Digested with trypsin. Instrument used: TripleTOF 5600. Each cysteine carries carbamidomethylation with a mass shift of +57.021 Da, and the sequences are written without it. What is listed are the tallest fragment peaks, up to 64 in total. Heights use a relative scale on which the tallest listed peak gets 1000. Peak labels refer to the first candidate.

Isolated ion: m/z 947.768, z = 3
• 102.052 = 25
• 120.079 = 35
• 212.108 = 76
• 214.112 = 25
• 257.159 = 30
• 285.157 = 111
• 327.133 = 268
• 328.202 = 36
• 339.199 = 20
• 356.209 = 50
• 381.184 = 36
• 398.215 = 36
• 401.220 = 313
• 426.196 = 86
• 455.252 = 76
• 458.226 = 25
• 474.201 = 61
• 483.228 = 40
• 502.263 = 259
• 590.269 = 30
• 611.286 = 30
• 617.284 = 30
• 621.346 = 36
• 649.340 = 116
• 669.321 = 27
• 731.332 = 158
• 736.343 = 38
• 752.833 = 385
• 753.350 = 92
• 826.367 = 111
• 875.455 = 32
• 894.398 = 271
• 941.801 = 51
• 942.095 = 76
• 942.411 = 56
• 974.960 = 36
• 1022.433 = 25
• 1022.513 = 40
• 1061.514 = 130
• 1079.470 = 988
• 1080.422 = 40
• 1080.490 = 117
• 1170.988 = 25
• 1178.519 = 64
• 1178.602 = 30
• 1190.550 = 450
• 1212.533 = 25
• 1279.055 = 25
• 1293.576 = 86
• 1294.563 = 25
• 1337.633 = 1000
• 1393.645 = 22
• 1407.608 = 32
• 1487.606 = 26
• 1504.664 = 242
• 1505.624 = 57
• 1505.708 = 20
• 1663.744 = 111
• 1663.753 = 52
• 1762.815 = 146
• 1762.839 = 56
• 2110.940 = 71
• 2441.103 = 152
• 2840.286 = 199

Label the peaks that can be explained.
1337.633 b13 | 1079.470 y9 | 1190.550 b12 | 752.833 y13^2 | 401.220 y3 | 894.398 y7 | 502.263 y4 | 1504.664 y13 | 731.332 y6 | 2441.103 b23 | 1762.815 b17 | 1061.514 b11 | 649.340 b8 | 285.157 b4 | 826.367 y14^2 | 1293.576 y11 | 426.196 PNDV internal | 942.095 parent-NH3^3 | 2110.940 b20 | 474.201 FPND internal | 1663.753 b16 | 621.346 a8 | 120.079 immonium F | 1407.608 y12 | 257.159 a4 | 617.284 y5 | 669.321 b13^2 | 1212.533 b23-NH3^2 | 1279.055 y22^2

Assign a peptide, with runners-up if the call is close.
AAAAAVGHPEWEFPNDVGQYNDTPER 0.99

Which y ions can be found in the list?
y3, y4, y5, y6, y7, y9, y11, y12, y13, y14 and y22.

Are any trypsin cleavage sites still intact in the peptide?
There are none.